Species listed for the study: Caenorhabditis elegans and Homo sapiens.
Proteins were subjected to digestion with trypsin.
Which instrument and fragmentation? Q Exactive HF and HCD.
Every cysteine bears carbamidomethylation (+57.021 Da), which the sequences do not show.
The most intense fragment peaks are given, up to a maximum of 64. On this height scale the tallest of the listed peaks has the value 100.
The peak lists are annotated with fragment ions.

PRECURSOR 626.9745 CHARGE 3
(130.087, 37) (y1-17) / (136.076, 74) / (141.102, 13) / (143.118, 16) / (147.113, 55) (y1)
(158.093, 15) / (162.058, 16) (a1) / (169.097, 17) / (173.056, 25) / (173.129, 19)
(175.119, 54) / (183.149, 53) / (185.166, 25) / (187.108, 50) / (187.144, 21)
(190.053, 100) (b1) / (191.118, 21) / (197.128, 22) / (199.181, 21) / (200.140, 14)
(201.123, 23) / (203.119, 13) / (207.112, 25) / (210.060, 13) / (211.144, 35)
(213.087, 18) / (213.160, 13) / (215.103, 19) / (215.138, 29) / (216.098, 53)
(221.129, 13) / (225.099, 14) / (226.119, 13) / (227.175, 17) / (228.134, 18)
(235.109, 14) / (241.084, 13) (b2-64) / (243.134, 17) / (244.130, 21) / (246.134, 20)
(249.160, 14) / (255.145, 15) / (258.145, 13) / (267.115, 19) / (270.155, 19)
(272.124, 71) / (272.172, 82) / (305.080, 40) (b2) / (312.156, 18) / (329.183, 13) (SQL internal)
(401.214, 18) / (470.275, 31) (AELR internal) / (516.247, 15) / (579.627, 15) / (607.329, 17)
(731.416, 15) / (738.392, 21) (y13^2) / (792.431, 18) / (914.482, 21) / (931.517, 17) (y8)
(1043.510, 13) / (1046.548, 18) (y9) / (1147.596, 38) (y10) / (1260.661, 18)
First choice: [+42.0106]-M[+15.9949]DVSQLTDAELRDSLK
Chance of being right: 99%
Calculated monoisotopic mass: 1877.9041 Da
Precursor error: -1.3 ppm
Bond coverage: 7 of 15
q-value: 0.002
Protein match: Emerin homolog 1 (emr-1, O01971)
Species: Caenorhabditis elegans
Order not shown by the fragments: S4-L6, A9-L15